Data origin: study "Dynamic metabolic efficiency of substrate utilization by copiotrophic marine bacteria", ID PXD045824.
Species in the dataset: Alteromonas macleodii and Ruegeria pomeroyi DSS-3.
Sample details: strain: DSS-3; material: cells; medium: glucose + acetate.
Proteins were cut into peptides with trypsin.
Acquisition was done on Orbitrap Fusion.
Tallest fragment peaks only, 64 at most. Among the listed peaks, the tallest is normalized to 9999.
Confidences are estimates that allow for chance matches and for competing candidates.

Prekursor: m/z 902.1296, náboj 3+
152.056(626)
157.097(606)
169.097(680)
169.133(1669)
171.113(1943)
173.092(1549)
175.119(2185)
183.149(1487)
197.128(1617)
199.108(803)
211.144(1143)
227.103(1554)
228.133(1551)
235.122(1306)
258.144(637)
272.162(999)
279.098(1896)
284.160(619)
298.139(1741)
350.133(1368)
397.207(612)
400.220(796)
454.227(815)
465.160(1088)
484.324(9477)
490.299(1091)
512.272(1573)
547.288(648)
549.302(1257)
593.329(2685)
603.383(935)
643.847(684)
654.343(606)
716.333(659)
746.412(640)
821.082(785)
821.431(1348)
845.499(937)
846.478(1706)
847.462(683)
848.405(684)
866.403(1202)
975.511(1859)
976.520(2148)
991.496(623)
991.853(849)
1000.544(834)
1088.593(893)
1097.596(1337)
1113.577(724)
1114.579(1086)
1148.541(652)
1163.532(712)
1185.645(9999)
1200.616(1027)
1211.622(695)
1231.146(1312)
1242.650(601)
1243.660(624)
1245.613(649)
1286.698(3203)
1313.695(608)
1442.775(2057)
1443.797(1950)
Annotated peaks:
- 173.092: b2
- 175.119: y1
- 228.133: internal AVG
- 258.144: internal GVT
- 272.162: b3
- 298.139: internal PEA
- 397.207: internal PEAV
- 400.220: b4
- 454.227: internal PLEN
- 490.299: y4
- 547.288: b5
- 593.329: y10++
- 603.383: y5
- 643.847: y11++
- 846.478: y7
- 848.405: b8-H2O
- 866.403: b8
- 975.511: y8
- 976.520: y8 M+1
- 1088.593: y9
- 1163.532: b11
- 1185.645: y10
- 1286.698: y11
- 1442.775: y13
Candidate sequences:
1. TAVQFSMTPEAVGVTPLENELTTIR, near certain, 99%
Chemical formula: C118H194N30O40S; Calculated monoisotopic mass: 2703.3789 Da; Cleavages seen: 15 of 24; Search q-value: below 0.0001; From protein: Uncharacterized protein (SPO1751, Q5LSL6); Protein positions: 88-112; Residues whose order the peaks leave open: T1-A2, S6-T8, P9-A11, G13-V14, N19-E20, T22-I24